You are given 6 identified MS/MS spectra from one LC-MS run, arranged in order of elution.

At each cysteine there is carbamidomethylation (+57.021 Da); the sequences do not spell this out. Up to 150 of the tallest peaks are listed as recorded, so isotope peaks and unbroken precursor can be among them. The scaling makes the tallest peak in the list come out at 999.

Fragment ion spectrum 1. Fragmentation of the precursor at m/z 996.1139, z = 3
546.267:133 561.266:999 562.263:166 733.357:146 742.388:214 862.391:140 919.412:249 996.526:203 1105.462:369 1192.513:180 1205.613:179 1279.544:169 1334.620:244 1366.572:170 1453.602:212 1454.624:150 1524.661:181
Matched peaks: b5 = 546.267; y5 = 561.266; y7 = 733.357; b7 = 742.388; y8 = 862.391; y9 = 919.412; y11 = 1105.462; y12 = 1192.513; b12 = 1205.613; y13 = 1279.544; b13 = 1334.620; y14 = 1366.572; y15 = 1453.602; y16 = 1524.661
Likeliest peptide: RNSSTPVGSTFAEGAASSSSGEGETAPSSDR
ID confidence: 90%
Chemical formula: C118H188N38O53 | Cleavages seen: 14 of 30

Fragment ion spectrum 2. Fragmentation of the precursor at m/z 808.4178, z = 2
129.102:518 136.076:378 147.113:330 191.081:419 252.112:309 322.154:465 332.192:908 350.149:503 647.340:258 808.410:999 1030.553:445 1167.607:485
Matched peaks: y1-H2O = 129.102; immonium Y = 136.076; y1 = 147.113; a2 = 322.154; y3 = 332.192; b2 = 350.149; y6 = 647.340; prec²⁺ = 808.410; y10 = 1030.553; y11 = 1167.607
Likeliest peptide: YWVHNGLVTVDGQK
ID confidence: 90%
Chemical formula: C74H110N20O21 | Cleavages seen: 6 of 13

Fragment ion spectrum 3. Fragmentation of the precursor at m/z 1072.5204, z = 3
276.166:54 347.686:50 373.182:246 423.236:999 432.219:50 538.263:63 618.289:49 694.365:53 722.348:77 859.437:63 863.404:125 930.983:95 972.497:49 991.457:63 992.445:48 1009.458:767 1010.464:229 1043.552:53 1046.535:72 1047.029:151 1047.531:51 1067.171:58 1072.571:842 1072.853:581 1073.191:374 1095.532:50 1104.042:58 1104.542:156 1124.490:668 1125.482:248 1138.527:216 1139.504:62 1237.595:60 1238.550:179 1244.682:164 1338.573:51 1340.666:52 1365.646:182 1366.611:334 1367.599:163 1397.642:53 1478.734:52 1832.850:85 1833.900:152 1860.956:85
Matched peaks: y2 = 276.166; y5²⁺ = 347.686; b3 = 373.182; y3 = 423.236; y4 = 538.263; y5 = 694.365; b6 = 722.348; y7-NH3 = 863.404; b9-H2O = 991.457; b9-NH3 = 992.445; b9 = 1009.458; b9 13C = 1010.464; y18²⁺ = 1046.535; y18²⁺ 13C = 1047.029; y18²⁺ 13C2 = 1047.531; b20-H2O²⁺ = 1095.532; y19²⁺ = 1104.042; b20²⁺ = 1104.542; b10 = 1124.490; y9-NH3 = 1138.527; y10-NH3 = 1237.595; y11-NH3 = 1365.646; y12-NH3 = 1478.734
Likeliest peptide: RSETFTTADDNQPSVAIQVFQGERDFTR
ID confidence: 90%
Chemical formula: C137H211N41O49 | Cleavages seen: 9 of 27

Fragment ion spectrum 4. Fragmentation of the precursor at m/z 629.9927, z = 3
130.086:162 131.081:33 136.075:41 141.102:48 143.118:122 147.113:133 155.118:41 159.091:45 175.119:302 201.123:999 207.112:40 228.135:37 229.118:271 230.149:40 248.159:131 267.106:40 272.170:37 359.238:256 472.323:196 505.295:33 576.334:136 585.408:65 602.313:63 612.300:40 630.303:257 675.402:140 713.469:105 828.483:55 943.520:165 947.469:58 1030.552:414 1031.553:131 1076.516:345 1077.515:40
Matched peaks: y1-NH3 = 130.086; a2 = 131.081; y1 = 147.113; immonium W = 159.091; internal VAG = 228.135; a3 = 230.149; y2 = 248.159; y5 = 505.295; y6 = 576.334; y7 = 675.402; b8 = 947.469; b9 = 1076.516; b9 13C = 1077.515
Likeliest peptide: ASVWREFAEHVAGSLTK
ID confidence: 90%
Chemical formula: C85H130N24O25 | Cleavages seen: 7 of 16
Probably mixed in: DLSDDQLIALR, charge 2, m/z 629.83; its peaks: y1 = 175.119; b2 = 229.118; y3 = 359.238; y4 = 472.323; y5 = 585.408; y6 = 713.469; y8 = 943.520; y9 = 1030.552

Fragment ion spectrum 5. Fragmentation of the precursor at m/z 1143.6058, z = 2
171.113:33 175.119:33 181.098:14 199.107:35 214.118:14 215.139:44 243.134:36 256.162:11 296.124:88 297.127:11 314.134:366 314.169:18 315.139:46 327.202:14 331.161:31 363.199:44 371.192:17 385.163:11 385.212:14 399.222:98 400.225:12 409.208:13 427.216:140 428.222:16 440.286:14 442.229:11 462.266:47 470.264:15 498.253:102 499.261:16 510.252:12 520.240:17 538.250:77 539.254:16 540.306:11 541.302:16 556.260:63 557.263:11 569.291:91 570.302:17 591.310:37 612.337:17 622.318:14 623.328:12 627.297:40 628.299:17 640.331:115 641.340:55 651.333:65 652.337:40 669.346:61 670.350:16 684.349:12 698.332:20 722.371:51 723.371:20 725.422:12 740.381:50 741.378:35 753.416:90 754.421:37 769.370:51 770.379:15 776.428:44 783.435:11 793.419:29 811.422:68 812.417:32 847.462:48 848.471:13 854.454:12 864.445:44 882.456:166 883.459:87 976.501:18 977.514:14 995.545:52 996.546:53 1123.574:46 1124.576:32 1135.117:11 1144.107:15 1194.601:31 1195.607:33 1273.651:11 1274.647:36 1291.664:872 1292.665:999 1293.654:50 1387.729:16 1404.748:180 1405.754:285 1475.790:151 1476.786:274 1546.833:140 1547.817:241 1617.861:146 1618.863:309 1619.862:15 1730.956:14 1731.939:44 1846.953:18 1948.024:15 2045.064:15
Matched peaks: internal PT-CO = 171.113; y1 = 175.119; internal PT-H2O = 181.098; internal PT = 199.107; internal AAA = 214.118; a2 = 215.139; b2 = 243.134; internal PTD-H2O = 296.124; internal PTD-H2O 13C = 297.127; internal PTD = 314.134; internal PTD 13C = 315.139; internal IAAA = 327.202; y3 = 363.199; internal DIAA = 371.192; internal LPTD = 427.216; internal LPTD 13C = 428.222; y4 = 462.266; internal PTDIA = 498.253; internal PTDIA 13C = 499.261; b5-H2O = 538.250; b5-H2O 13C = 539.254; b5 = 556.260; b5 13C = 557.263; internal PTDIAA = 569.291; y5 = 591.310; b6-H2O = 651.333; b6-H2O 13C = 652.337; b6 = 669.346; b6 13C = 670.350; b7-H2O = 722.371; b7-H2O 13C = 723.371; b7 = 740.381; b7 13C = 741.378; y7 = 776.428; b8-H2O = 793.419; b8 = 811.422; y8 = 847.462; y8 13C = 848.471; b9-H2O = 864.445; b9 = 882.456; b9 13C = 883.459; y9 = 976.501; b10 = 995.545; b10 13C = 996.546; y10 = 1123.574; y10 13C = 1124.576; y11 = 1194.601; y11 13C = 1195.607; y12-H2O = 1273.651; y12-NH3 = 1274.647; y12 = 1291.664; y12 13C = 1292.665; y13-NH3 = 1387.729; y13 = 1404.748; y13 13C = 1405.754; y14 = 1475.790; y15 = 1546.833; y16 = 1617.861; y17 = 1730.956
Likeliest peptide: ELPTDIAAALPAFEAGKEVSTR
ID confidence: 99%
Chemical formula: C101H164N26O34 | Cleavages seen: 16 of 21

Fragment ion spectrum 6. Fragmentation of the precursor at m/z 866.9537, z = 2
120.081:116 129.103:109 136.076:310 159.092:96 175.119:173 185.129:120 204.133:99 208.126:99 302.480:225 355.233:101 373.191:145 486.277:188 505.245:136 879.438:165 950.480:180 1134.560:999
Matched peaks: immonium F = 120.081; y1-H2O = 129.103; immonium W = 159.092; b2 = 185.129; y2 = 204.133; y3-NH3 = 373.191; b5 = 486.277; y4 = 505.245; y8 = 879.438; y9 = 950.480; y11 = 1134.560
Likeliest peptide: IAMLGLPSAGFGIDWGK
ID confidence: 90%
Chemical formula: C81H125N19O21S | Cleavages seen: 7 of 16

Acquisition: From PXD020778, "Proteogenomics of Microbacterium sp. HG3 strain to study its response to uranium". Species: Microbacterium sp. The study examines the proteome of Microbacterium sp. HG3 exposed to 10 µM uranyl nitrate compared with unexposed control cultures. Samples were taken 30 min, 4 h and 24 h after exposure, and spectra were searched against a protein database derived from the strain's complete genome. enzyme=trypsin. For these measurements the instrument was Q Exactive HF.